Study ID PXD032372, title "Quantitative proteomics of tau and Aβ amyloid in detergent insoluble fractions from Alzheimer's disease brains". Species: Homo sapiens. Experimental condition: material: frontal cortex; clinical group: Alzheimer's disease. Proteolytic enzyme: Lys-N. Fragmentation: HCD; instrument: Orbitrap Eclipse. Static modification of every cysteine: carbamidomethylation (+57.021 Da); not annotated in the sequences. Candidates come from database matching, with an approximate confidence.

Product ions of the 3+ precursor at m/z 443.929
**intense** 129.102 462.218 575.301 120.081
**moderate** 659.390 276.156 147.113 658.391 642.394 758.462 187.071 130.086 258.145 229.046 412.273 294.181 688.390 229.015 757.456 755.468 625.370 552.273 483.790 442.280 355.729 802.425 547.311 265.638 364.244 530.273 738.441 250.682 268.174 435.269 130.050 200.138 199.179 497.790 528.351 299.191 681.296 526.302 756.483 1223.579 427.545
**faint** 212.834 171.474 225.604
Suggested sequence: KKATVNLLGEEK (secure, 99%)
PTMs: none; Formula: C58H104N16O19; Bonds covered: 7 of 11; Protein: Receptor expression-enhancing protein 5 (REEP5, Q00765); Organism: Homo sapiens; Observed mass: 1328.765 Da; Order not fixed by the main ion series: A3-V5, G9-E10
Peak annotations: [(129.102, "b2²⁺"), (130.086, "y1-NH3"), (147.113, "y1"), (187.071, "int. GE"), (200.138, "int. KA"), (258.145, "y2-H2O"), (276.156, "y2"), (462.218, "y4"), (528.351, "b5"), (575.301, "y5"), (625.370, "b6-NH3"), (642.394, "b6"), (688.390, "y6"), (738.441, "b7-NH3"), (755.468, "b7"), (802.425, "y7")]